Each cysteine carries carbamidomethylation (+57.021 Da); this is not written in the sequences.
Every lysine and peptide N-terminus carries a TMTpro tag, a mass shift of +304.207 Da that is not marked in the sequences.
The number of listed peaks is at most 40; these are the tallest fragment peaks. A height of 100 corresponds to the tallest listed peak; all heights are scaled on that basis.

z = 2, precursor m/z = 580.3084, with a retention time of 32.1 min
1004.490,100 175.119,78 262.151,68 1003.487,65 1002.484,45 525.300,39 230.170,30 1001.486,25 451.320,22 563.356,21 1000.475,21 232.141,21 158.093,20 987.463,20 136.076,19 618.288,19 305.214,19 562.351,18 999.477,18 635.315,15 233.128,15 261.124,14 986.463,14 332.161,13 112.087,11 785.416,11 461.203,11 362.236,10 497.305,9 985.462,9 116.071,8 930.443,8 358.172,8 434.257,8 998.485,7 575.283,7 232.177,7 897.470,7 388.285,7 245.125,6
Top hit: GYPYAER [highly likely, 95%]
Formula: C47[13C]7H79N11[15N]2O15
Theoretical neutral mass: 1158.5994 Da
Precursor mass error: +2.4 ppm
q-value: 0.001
Peaks accounted for: y1 175.119; y5 635.315; b1 362.236; b2 525.300; b4 785.416; y1-NH3 158.093; y3-NH3 358.172; y4-NH3^2+ 261.124; y5-NH3 618.288; a2 497.305; internal PYA 332.161; internal PYAE 461.203; imm(R-NH3) 112.087; imm(Y) 136.076; whole tag 305.214

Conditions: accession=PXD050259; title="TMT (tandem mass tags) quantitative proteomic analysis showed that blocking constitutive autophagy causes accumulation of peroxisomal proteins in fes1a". Source organism: Arabidopsis thaliana. Recorded for this sample: material: seedlings; medium: MS solid medium. Cleaved with trypsin. The spectra come from Q Exactive HF, and fragmentation was by HCD.